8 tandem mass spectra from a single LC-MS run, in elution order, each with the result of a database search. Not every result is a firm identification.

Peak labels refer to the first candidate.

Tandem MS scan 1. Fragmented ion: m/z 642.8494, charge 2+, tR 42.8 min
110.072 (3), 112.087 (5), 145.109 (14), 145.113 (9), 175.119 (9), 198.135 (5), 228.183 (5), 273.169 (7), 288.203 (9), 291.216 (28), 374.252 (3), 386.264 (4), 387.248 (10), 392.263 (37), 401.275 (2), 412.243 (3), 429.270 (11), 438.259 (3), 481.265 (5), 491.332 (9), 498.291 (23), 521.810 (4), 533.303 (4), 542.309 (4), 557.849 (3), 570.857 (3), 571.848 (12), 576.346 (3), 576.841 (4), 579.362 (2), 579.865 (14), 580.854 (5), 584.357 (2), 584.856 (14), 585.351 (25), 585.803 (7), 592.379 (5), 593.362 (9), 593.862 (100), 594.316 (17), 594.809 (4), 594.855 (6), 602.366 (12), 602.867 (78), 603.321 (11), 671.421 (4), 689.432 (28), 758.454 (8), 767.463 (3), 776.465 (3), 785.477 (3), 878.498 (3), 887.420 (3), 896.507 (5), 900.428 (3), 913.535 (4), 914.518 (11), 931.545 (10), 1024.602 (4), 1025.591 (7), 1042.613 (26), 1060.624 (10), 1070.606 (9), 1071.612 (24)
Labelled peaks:
m/z 593.862: p-98^2
m/z 392.263: y(2)
m/z 291.216: y(1)
m/z 689.432: y(5)
m/z 498.291: b(3)-98
m/z 145.109: intact tag
m/z 429.270: b(2)
m/z 491.332: y(3)
m/z 758.454: y(6)-98
m/z 273.169: b(1)
m/z 112.087: imm R-17
m/z 896.507: b(7)-98
m/z 592.379: y(4)
m/z 671.421: y(5)-18
m/z 374.252: y(2)-18
m/z 412.243: b(2)-17
m/z 401.275: a(2)
Matches: {"[+144.1021]-QRS[+79.9663]PTVTK[+144.1021]": 0.99}
Modified residues: an iTRAQ 4-plex tag on the N-terminus, phosphorylation on S3 and an iTRAQ 4-plex tag on K8; Calculated monoisotopic mass: 1283.6842 Da; Bond coverage: 7 of 7; Taxon: Mus musculus

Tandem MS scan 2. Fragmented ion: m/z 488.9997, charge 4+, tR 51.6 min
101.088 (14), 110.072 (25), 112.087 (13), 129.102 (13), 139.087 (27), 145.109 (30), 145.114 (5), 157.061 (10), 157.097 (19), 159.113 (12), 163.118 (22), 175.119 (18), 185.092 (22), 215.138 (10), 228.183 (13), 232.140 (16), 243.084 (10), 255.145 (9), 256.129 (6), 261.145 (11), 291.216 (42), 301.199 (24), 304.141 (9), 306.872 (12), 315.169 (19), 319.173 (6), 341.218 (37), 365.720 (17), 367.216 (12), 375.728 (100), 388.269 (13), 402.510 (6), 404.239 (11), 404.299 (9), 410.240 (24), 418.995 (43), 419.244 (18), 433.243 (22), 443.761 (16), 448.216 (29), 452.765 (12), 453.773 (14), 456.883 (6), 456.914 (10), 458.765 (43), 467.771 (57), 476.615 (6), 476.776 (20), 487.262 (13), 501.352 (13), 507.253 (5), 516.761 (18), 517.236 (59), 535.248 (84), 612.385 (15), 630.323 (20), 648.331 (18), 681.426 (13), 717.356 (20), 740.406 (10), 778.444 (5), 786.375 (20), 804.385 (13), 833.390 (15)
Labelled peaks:
m/z 375.728: y(5)-98^2
m/z 535.248: b(4)
m/z 517.236: b(4)-18
m/z 467.771: y(7)-98^2
m/z 291.216: y(1)
m/z 341.218: y(4)^2
m/z 145.109: intact tag
m/z 448.216: b(3)
m/z 110.072: imm H
m/z 185.092: internal PS
m/z 630.323: b(5)-18
m/z 717.356: b(6)-18
m/z 157.097: internal PS-28
m/z 419.244: y(6)-98^2
m/z 516.761: y(7)^2
m/z 648.331: b(5)
m/z 232.140: b(1)
m/z 681.426: y(4)
m/z 804.385: b(7)-18
m/z 112.087: imm R-17
m/z 319.173: b(2)
m/z 507.253: a(4)
Matches: {"[+144.1021]-SSESLSSVPSS[+79.9663]PHRK[+144.1021]": 0.98}
Modified residues: an iTRAQ 4-plex tag on the N-terminus, phosphorylation on S11 and an iTRAQ 4-plex tag on K15; Calculated monoisotopic mass: 1951.9608 Da; Bond coverage: 8 of 14; Taxon: Mus musculus

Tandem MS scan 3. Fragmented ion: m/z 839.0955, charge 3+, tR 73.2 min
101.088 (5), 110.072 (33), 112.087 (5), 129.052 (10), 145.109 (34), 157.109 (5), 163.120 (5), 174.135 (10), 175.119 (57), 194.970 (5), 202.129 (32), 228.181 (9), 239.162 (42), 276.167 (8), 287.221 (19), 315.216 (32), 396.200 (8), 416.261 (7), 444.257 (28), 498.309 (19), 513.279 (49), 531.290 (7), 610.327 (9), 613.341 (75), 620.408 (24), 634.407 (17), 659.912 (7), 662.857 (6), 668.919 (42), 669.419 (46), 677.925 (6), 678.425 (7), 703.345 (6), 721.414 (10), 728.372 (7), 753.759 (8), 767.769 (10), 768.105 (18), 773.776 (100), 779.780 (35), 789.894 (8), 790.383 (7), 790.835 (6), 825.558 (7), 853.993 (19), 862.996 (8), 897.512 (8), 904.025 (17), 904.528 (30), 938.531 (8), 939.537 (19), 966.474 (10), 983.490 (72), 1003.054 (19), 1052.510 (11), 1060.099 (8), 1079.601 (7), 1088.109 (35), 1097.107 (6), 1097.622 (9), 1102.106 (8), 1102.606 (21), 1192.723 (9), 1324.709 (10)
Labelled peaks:
m/z 613.341: y(5)
m/z 983.490: y(9)
m/z 175.119: y(1)
m/z 513.279: b(4)-98
m/z 145.109: intact tag
m/z 110.072: imm H
m/z 315.216: b(2)
m/z 202.129: b(1)
m/z 904.528: y(14)-98^2 isotope
m/z 444.257: b(3)
m/z 498.309: b(7)-98^2
m/z 287.221: a(2)
m/z 904.025: y(14)-98^2
m/z 634.407: b(8)-98^2
m/z 1052.510: y(10)-98
m/z 174.135: a(1)
m/z 1324.709: y(11)-98
m/z 610.327: b(5)-98
m/z 276.167: y(2)
m/z 396.200: y(3)-17
m/z 416.261: a(3)
m/z 728.372: y(6)
m/z 662.857: y(11)-98^2
m/z 157.109: y(1)-18
m/z 112.087: imm R-17
Matches: {"[+144.1021]-GLES[+79.9663]PLK[+144.1021]K[+144.1021]S[+79.9663]PSADSIHTR": 0.95}
Modified residues: an iTRAQ 4-plex tag on the N-terminus, phosphorylation on S4, an iTRAQ 4-plex tag on K7, an iTRAQ 4-plex tag on K8 and phosphorylation on S9; Calculated monoisotopic mass: 2514.2610 Da; Bond coverage: 8 of 17; Taxon: Mus musculus

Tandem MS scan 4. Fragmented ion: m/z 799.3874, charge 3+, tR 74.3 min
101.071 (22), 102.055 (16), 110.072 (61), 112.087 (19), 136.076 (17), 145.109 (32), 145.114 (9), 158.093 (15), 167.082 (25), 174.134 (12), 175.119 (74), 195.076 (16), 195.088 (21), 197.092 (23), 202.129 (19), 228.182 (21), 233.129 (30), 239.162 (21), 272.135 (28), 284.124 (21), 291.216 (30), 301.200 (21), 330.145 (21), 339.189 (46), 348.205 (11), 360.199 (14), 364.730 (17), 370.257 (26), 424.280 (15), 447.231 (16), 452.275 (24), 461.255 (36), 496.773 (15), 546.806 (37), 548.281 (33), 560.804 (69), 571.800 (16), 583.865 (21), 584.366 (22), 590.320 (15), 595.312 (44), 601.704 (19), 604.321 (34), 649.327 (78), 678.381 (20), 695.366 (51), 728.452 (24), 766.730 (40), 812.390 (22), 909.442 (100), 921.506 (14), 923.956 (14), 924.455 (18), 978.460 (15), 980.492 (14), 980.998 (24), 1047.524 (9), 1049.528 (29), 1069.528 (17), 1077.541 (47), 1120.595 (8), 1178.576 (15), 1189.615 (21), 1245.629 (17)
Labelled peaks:
m/z 909.442: y(8)
m/z 649.327: y(6)
m/z 175.119: y(1)
m/z 560.804: b(9)^2
m/z 110.072: imm H
m/z 695.366: b(12)-98^2
m/z 339.189: b(2)
m/z 595.312: b(10)-18^2
m/z 766.730: p-98^3
m/z 461.255: b(7)^2
m/z 604.321: b(10)^2
m/z 548.281: y(5)
m/z 145.109: intact tag
m/z 272.135: y(2)-17
m/z 452.275: b(3)
m/z 980.998: y(18)-98^2 isotope
m/z 812.390: y(7)
m/z 101.071: imm Q
m/z 1189.615: b(10)-18
m/z 678.381: b(5)-17
m/z 202.129: b(1)
m/z 112.087: imm R-17
m/z 924.455: y(17)-98^2 isotope
m/z 136.076: imm Y
m/z 102.055: imm E
m/z 447.231: y(4)
m/z 978.460: y(9)-98
m/z 496.773: b(8)^2
m/z 158.093: y(1)-17
m/z 424.280: a(3)
m/z 1178.576: y(11)-98
m/z 923.956: y(17)-98^2
m/z 980.492: y(18)-98^2
m/z 921.506: b(7)
m/z 360.199: y(3)
m/z 174.134: a(1)
m/z 348.205: b(5)^2
m/z 1120.595: b(9)
Matches: {"[+144.1021]-GHLSRPEAQSLS[+79.9663]PYTTSANR": 0.98}
Modified residues: an iTRAQ 4-plex tag on the N-terminus and phosphorylation on S12; Calculated monoisotopic mass: 2395.1403 Da; Bond coverage: 15 of 19; Taxon: Mus musculus

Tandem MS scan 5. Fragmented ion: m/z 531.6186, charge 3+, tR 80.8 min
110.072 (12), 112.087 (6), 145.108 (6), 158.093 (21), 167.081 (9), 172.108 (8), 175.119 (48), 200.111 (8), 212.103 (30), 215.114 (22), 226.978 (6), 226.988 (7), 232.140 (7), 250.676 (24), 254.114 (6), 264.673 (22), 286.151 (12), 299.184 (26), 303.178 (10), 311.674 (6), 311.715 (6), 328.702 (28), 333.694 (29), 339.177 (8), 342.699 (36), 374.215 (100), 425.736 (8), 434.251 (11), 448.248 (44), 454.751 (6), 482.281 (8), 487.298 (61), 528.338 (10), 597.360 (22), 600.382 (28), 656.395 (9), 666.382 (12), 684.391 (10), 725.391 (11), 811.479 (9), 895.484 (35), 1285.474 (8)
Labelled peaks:
m/z 374.215: y(4)
m/z 487.298: y(5)
m/z 175.119: y(1)
m/z 448.248: b(7)-98^2
m/z 342.699: b(5)-98^2
m/z 895.484: b(7)-98
m/z 212.103: internal PN
m/z 600.382: y(6)
m/z 299.184: b(4)-98^2
m/z 215.114: y(2)-17
m/z 264.673: b(3)^2
m/z 597.360: b(4)-98
m/z 158.093: y(1)-17
m/z 286.151: y(3)-17
m/z 684.391: b(5)-98
m/z 528.338: b(3)
m/z 303.178: y(3)
m/z 811.479: y(8)
m/z 232.140: y(2)
m/z 112.087: imm R-17
m/z 145.108: intact tag
Matches: {"[+144.1021]-RVQS[+79.9663]SPNLLAAGR": 0.90, "[+144.1021]-RVQSS[+79.9663]PNLLAAGR": 0.10}
Modified residues: an iTRAQ 4-plex tag on the N-terminus and phosphorylation on S4; Calculated monoisotopic mass: 1591.8317 Da; Bond coverage: 8 of 12; Taxon: Mus musculus

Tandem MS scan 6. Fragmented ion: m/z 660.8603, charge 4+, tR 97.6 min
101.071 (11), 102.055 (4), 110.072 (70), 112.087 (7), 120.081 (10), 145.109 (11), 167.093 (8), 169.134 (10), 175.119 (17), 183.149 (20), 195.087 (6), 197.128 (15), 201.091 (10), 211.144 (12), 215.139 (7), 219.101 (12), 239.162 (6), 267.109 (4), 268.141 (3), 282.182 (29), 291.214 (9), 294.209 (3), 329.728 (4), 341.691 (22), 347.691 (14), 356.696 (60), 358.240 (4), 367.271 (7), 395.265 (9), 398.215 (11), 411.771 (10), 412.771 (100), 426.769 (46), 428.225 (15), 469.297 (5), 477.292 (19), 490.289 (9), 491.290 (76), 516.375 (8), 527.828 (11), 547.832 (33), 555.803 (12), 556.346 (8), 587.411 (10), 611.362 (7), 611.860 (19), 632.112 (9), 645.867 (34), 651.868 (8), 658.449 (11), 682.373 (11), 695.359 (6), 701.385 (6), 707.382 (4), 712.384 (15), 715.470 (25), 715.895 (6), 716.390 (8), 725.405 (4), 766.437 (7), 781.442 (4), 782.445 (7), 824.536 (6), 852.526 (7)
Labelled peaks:
m/z 491.290: b(7)^2
m/z 110.072: imm H
m/z 356.696: y(6)-98^2
m/z 426.769: b(6)^2
m/z 547.832: b(8)^2
m/z 282.182: internal PLA
m/z 715.470: b(5)
m/z 183.149: internal PL-28
m/z 611.860: b(9)^2
m/z 175.119: y(1)
m/z 712.384: y(6)-98
m/z 428.225: y(4)-98
m/z 211.144: internal PL
m/z 555.803: y(10)-98^2
m/z 658.449: b(4)
m/z 145.109: intact tag
m/z 101.071: imm Q
m/z 587.411: b(3)
m/z 395.265: internal PLAI
m/z 167.093: internal GH-28
m/z 516.375: b(2)
m/z 651.868: b(10)-17^2
m/z 112.087: imm R-17
m/z 852.526: b(6)
m/z 195.087: internal GH
m/z 824.536: a(6)
m/z 329.728: b(4)^2
m/z 781.442: y(14)-98^2
m/z 102.055: imm E
m/z 267.109: internal HE
m/z 358.240: b(5)^2
m/z 294.209: b(3)^2
Matches: {"[+144.1021]-K[+144.1021]VAAGHELQPLAIVDQRPSS[+79.9663]R": 0.55, "[+144.1021]-K[+144.1021]VAAGHELQPLAIVDQRPS[+79.9663]SR": 0.45}
Taxon: Mus musculus

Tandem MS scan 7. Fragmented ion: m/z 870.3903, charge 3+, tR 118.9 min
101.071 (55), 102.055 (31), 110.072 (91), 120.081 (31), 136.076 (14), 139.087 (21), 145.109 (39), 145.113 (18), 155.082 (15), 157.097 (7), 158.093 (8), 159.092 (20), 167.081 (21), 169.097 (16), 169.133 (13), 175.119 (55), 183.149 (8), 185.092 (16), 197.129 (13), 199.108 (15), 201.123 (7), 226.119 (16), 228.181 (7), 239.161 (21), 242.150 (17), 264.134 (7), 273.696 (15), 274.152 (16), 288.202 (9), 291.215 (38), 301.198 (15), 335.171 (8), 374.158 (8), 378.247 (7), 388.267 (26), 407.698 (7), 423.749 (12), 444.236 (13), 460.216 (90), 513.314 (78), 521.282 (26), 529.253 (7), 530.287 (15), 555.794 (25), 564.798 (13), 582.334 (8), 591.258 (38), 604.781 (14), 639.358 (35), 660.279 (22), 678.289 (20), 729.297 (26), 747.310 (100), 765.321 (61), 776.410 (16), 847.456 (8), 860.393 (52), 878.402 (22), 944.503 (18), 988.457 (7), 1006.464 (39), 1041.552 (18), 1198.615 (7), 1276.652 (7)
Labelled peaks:
m/z 747.310: b(6)-18
m/z 110.072: imm H
m/z 460.216: b(3)
m/z 513.314: y(4)
m/z 765.321: b(6)
m/z 101.071: imm Q
m/z 175.119: y(1)
m/z 860.393: b(7)-18
m/z 1006.464: b(8)
m/z 145.109: intact tag
m/z 591.258: b(4)
m/z 639.358: y(6)-98
m/z 102.055: imm E
m/z 521.282: y(10)-98^2
m/z 660.279: b(5)-18
m/z 878.402: b(7)
m/z 167.081: internal PS-18
m/z 678.289: b(5)
m/z 944.503: y(9)-98
m/z 1041.552: y(10)-98
m/z 242.150: internal IQ
m/z 185.092: internal PS
m/z 226.119: internal PQ
m/z 274.152: b(1)
m/z 776.410: y(7)-98
m/z 169.097: internal PA
m/z 604.781: y(11)-98^2
m/z 288.202: y(2)
m/z 158.093: y(1)-17
m/z 847.456: y(8)-98
m/z 582.334: y(5)-98
m/z 157.097: internal PS-28
m/z 201.123: internal SI
m/z 988.457: b(8)-18
Matches: {"[+144.1021]-EADMSSIQIPSS[+79.9663]PPAHGS[+79.9663]PQLR": 0.80, "[+144.1021]-EADMSSIQIPS[+79.9663]SPPAHGS[+79.9663]PQLR": 0.20}
Taxon: Mus musculus

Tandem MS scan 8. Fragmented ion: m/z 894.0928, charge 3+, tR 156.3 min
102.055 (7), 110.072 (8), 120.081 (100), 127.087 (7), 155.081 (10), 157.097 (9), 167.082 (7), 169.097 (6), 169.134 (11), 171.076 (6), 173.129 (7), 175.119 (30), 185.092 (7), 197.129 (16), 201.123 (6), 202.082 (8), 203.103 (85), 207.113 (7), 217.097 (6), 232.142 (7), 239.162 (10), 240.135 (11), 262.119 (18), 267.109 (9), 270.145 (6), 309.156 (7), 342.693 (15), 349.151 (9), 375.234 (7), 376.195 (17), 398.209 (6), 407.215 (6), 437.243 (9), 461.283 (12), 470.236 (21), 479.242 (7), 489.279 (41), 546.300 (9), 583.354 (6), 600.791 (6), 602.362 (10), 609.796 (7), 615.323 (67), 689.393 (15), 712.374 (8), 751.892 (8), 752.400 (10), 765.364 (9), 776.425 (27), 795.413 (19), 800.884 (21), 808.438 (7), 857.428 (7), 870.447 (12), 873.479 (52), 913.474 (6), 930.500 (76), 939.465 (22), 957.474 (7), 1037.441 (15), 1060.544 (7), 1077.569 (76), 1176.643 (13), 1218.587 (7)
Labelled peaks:
m/z 120.081: imm F
m/z 930.500: y(9)
m/z 1077.569: y(10)
m/z 615.323: b(6)-98
m/z 873.479: y(8)
m/z 489.279: b(4)
m/z 175.119: y(1)
m/z 776.425: y(7)
m/z 262.119: internal FN
m/z 376.195: b(3)
m/z 1037.441: b(10)-18
m/z 689.393: y(6)
m/z 1176.643: y(11)
m/z 461.283: a(4)
m/z 870.447: b(9)-98
m/z 155.081: internal GP
m/z 602.362: y(5)
m/z 157.097: internal PS-28
m/z 349.151: internal SFN
m/z 437.243: y(8)^2
m/z 546.300: b(5)
m/z 202.082: internal NS
m/z 712.374: b(7)-98
m/z 127.087: internal GP-28
m/z 173.129: internal TV-28
m/z 185.092: internal PS
m/z 1060.544: y(10)-17
m/z 375.234: y(3)
m/z 167.082: internal PS-18
m/z 957.474: b(10)-98
m/z 1218.587: b(12)-98
m/z 232.142: b(1)
m/z 201.123: internal TV
m/z 913.474: y(9)-17
Matches: {"[+144.1021]-SSGLGS[+79.9663]PTGSFNSTVFGPSSLNSLR": 0.98}
Modified residues: an iTRAQ 4-plex tag on the N-terminus and phosphorylation on S6; Calculated monoisotopic mass: 2679.2663 Da; Bond coverage: 13 of 24; Taxon: Mus musculus

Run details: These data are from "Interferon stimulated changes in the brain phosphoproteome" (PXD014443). This one is from Mus musculus. Conditions of this sample: material: primary astrocytes; extract: singly phosphorylated peptides; fraction: 2. enzyme=trypsin. Measurements were performed with Q Exactive as the instrument.